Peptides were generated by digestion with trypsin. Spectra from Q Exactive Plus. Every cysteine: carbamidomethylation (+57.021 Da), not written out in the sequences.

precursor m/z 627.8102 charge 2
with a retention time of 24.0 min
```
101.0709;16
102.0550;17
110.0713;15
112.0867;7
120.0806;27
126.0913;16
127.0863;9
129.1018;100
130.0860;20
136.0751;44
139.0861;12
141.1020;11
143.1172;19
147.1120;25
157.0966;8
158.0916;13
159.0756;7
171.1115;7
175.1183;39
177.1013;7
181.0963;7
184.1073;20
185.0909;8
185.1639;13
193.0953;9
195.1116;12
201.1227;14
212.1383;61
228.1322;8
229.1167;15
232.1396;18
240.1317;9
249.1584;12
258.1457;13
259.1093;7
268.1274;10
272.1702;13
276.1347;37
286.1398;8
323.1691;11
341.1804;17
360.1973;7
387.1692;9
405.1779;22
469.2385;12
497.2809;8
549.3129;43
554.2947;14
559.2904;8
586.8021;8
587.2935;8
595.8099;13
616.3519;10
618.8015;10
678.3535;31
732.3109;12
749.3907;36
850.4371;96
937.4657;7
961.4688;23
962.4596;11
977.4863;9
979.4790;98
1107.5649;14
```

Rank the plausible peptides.
M(+15.99)KETAEGFLGR (0.99)

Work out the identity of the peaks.
102.06 -> E immonium, 112.09 -> R-NH3 immonium, 120.08 -> F immonium, 143.12 -> internal LG-CO, 158.09 -> y1-NH3, 171.11 -> internal LG, 175.12 -> y1, 212.14 -> b2-CH4SO, 232.14 -> y2, 240.13 -> internal KE-H2O, 258.15 -> internal KE, 259.11 -> b2-NH3, 276.13 -> b2, 341.18 -> b3-CH4SO, 387.17 -> b3-H2O, 405.18 -> b3, 549.31 -> y5, 554.29 -> y10++, 595.81 -> prec-CH4SO++, 618.80 -> prec-H2O++, 678.35 -> y6, 749.39 -> y7, 850.44 -> y8, 961.47 -> y9-H2O, 962.46 -> y9-NH3, 979.48 -> y9, 1107.56 -> y10

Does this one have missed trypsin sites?
After K2; 1 in total.

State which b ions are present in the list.
b2 and b3.

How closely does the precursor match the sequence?
Calculated m/z 627.8110 implies an error of -1.3 ppm.